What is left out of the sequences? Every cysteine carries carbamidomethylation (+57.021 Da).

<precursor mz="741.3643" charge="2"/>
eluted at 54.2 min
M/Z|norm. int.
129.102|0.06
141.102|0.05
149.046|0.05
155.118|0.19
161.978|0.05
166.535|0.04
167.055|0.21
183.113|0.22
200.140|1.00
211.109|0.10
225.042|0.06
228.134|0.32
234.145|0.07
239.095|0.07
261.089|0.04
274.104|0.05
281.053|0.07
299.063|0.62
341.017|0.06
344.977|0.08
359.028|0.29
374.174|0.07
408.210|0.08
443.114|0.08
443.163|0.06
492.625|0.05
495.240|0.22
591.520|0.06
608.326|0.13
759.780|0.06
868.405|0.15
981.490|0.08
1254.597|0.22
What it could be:
1) NLSGEIEMLSSSSK, probability 99%
Modifications: none
Elemental formula: C60H104N16O25S
Theoretical neutral mass: 1480.7079 Da
Precursor error: +4.1 ppm
Bonds covered: 7 of 13
Protein match: Methyl-accepting chemotaxis protein (HMPREF9195_00703, A0AA87TFD2)
Location: 561-574
Observed mass: 1480.714 Da
Order not shown by the fragments: N1-L2, S3-E5, E7-M8, S13-K14
Peaks accounted for: 129.102 = y1-H2O | 200.140 = a2 | 211.109 = b2-NH3 | 228.134 = b2 | 234.145 = y2 | 261.089 = int(EM) | 274.104 = int(SGE) | 374.174 = int(IEM) | 408.210 = y4 | 495.240 = y5 | 608.326 = y6 | 868.405 = y8 | 981.490 = y9 | 1254.597 = y12

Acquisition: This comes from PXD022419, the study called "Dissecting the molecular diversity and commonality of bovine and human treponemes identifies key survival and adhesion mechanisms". Experimental condition: material: cell pellet. Protease: trypsin. The instrument in this experiment was Q Exactive.